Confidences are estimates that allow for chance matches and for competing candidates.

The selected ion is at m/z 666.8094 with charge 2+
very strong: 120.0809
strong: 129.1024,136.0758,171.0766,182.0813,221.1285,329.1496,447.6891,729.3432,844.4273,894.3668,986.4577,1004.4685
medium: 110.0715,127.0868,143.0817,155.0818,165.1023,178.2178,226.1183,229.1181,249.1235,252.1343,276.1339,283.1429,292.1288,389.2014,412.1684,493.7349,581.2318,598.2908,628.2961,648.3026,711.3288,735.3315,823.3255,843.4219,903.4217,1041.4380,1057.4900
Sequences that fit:
1. FQKEDSPATFY (confidence 99%)
PTMs: none | Theoretical neutral mass: 1331.6034 Da | Intensity explained: 54% | Backbone bonds with an ion: 6 of 10 | Neutral mass: 1331.604 Da
Annotation: 120.08 = immonium F, 136.08 = immonium Y, 182.08 = y1, 221.13 = int. TF-CO, 249.12 = int. TF, 276.13 = b2, 329.15 = y2, 493.73 = b9-H2O(2+), 598.29 = y5, 648.30 = b5, 735.33 = b6, 903.42 = b8, 986.46 = b9-H2O, 1004.47 = b9, 1057.49 = y9

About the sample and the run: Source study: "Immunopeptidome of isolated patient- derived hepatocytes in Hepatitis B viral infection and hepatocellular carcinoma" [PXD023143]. Origin (species): Homo sapiens. Recorded for this sample: extract: HLA-I bound peptides (immunoprecipitation). The experiment did not involve protease digestion of the sample. Mass spectrometer: Orbitrap Fusion Lumos. Fragmentation method: HCD.